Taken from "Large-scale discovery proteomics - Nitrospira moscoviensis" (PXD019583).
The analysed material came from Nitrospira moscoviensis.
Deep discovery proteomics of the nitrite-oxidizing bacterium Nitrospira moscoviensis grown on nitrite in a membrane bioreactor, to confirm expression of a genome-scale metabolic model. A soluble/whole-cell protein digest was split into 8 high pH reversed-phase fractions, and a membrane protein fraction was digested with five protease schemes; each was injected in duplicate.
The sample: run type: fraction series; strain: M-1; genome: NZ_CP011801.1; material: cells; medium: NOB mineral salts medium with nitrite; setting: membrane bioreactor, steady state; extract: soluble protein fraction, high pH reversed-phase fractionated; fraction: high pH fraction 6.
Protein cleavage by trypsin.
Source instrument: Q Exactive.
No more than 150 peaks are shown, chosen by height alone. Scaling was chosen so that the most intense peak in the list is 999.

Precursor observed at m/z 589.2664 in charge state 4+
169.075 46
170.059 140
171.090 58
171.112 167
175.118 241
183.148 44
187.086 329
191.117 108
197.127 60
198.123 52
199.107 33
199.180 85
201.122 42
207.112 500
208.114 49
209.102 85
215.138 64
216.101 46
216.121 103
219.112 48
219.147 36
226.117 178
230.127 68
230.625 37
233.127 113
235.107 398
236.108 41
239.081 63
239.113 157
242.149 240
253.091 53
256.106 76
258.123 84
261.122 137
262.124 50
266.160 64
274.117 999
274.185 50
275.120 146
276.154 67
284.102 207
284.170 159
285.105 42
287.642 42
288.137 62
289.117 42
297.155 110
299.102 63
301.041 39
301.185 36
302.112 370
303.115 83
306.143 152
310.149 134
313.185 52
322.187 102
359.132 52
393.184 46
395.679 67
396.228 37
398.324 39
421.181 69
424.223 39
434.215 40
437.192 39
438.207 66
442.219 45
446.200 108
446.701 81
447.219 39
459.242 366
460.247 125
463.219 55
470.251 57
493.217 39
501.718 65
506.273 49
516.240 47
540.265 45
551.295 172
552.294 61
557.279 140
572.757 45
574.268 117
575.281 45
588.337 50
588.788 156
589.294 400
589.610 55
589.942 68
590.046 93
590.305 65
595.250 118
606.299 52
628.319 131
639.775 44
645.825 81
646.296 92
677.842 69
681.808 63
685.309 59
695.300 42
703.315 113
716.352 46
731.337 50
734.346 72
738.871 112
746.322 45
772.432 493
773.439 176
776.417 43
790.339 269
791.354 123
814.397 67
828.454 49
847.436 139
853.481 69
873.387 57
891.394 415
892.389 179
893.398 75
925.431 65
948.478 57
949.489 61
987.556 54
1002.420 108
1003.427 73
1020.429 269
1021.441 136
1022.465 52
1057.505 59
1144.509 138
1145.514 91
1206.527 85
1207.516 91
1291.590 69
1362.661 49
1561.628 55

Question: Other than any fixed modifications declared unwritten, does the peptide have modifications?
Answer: Negative.

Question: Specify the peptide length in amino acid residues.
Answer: The peptide has 19 residues.

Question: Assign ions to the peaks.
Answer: 175.118 (y1 +R) | 322.187 (y2 +F) | 459.242 (y3 +H) | 230.127 (y3 2+) | 574.268 (y4 +D) | 287.642 (y4 2+) | 703.315 (y5 +E) | 235.107 (y5 3+) | 790.339 (y6 +S) | 395.679 (y6 2+) | 891.394 (y7 +T) | 446.200 (y7 2+) | 1020.429 (y8 +E) | 1206.527 (y9 +W) | 302.112 (b2 +DW) | 442.219 (y3-NH3) | 685.309 (y5-H2O) | 873.387 (y7-H2O) | 437.192 (y7-H2O 2+) | 1002.420 (y8-H2O) | 501.718 (y8-H2O 2+) | 595.250 (y9-NH3 2+) | 284.102 (b2-H2O) | 274.117 (a2) | 297.155 (int APQ) | 310.149 (int THA) | 434.215 (int HAPQ) | 438.207 (int QTHA) | 275.120 (a2 13C) | 285.105 (b2-H2O 13C) | 303.115 (b2 13C) | 446.701 (y7 2+ 13C) | 460.247 (y3 13C) | 1003.427 (y8-H2O 13C) | 1021.441 (y8 13C)

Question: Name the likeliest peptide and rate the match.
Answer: DWLQTHAPQAWETSEDHFR
How sure: secure
Alternative assignments: none close

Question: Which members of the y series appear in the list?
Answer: y1, y2, y3, y4, y5, y6, y7, y8 and y9.

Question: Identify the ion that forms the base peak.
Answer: The m/z 274.117 peak is a2, meaning the first 2 residues (DW), charge 1+, minus CO.